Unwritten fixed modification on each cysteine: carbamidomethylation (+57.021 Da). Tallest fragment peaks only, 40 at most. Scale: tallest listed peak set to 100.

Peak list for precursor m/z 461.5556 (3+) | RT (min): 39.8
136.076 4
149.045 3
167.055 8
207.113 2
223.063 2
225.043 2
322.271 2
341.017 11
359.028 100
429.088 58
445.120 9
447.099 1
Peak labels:
  136.08 Y immonium
  207.11 a2
Rank 1: AYNYTHLM(ox)PTR [possible]

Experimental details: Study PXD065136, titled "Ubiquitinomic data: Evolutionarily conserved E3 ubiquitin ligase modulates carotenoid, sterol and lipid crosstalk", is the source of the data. Sampled organism(s): Phaffia rhodozyma. Conditions of this sample: strain: CBS 6938; genotype: wild type; material: cells; time: 12 h culture; extract: K-ε-GG ubiquitin remnant peptide enrichment. Digestion enzyme: trypsin. The instrument was Q Exactive HF-X, and the fragmentation method was HCD.